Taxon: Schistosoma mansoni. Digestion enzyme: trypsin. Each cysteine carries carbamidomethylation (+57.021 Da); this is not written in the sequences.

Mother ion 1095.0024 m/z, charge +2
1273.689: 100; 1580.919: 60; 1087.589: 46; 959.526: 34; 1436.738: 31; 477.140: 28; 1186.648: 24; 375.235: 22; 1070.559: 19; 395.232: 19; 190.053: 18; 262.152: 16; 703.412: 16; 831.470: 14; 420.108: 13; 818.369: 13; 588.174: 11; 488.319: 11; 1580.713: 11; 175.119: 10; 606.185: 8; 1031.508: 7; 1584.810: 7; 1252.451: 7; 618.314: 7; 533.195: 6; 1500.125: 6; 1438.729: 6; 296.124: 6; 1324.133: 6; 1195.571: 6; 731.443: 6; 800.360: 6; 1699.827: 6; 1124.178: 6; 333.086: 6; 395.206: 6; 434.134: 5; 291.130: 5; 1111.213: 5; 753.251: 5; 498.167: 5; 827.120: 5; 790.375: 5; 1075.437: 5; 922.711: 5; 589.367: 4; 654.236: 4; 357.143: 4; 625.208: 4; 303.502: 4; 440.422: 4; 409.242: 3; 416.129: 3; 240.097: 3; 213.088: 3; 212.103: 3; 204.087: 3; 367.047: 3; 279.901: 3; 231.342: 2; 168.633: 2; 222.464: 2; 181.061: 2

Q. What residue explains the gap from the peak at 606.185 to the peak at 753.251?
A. The peaks are 147.066 apart, matching phenylalanine (F) with residue mass 147.068.

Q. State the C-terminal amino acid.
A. Residue: arginine (R).

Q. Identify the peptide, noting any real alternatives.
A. [Acetyl]-SSGCGDFYSVQQQNTLLSR (confidence 99%)

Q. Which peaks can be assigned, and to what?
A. y1 (175.119), y2 (262.152), internal CGD (333.086), y3 (375.235), b4-H2O (416.129), b4 (434.134), y4 (488.319), b6-H2O (588.174), y5 (589.367), b6 (606.185), y6 (703.412), b7 (753.251), y7 (831.470), y8 (959.526), y9-NH3 (1070.559), y9 (1087.589), y10 (1186.648), y11 (1273.689), y12 (1436.738)